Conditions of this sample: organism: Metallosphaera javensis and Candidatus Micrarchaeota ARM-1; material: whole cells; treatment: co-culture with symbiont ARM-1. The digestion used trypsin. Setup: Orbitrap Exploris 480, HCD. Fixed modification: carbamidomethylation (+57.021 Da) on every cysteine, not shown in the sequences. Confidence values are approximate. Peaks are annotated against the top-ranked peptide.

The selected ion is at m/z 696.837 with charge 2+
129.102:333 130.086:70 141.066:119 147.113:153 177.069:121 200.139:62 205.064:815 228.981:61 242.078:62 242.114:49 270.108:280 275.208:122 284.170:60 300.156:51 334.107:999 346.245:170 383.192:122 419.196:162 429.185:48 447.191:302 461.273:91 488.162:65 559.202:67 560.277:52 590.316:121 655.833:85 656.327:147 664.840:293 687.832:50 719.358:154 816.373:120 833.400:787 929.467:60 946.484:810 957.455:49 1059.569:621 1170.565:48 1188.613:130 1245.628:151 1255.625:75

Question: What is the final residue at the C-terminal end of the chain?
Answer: Lysine, symbol K.

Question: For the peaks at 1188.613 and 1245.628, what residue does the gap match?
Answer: For a gap of 57.015, the match is glycine (G), with residue mass 57.021.

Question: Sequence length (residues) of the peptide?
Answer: 12 residues long.

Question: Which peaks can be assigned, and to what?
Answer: 147.113 y1 +K, 275.208 y2 +K, 346.245 y3 +A, 461.273 y4 +D, 590.316 y5 +E, 719.358 y6 +E, 833.400 y7 +N, 946.484 y8 +I, 1059.569 y9 +I, 1188.613 y10 +E, 1245.628 y11 +G, 205.064 b2 +M[+15.9949]G, 334.107 b3 +E, 447.191 b4 +I, 560.277 b5 +I, 129.102 y1-H2O, 130.086 y1-NH3, 816.373 y7-NH3, 929.467 y8-NH3, 141.066 b2-CH4SO, 270.108 b3-CH4SO, 383.192 b4-CH4SO, 429.185 b4-H2O, 177.069 a2, 419.196 a4, 664.840 precursor-CH4SO²⁺, 687.832 precursor-H2O²⁺, 200.139 AK internal, 300.156 GEI internal, 488.162 NEED internal

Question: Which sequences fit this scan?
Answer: M[+15.9949]GEIINEEDAKK
Estimated confidence: secure

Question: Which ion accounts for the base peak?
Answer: The m/z 334.107 peak is b3, meaning the first 3 residues (MGE), charge 1+.

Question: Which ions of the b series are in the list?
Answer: b2, b3, b4 and b5.

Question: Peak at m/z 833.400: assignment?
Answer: You are looking at y7 at m/z 833.400, which corresponds to the last 7 residues (NEEDAKK), charge 1+.

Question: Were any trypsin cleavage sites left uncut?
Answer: The count is 1, after K11.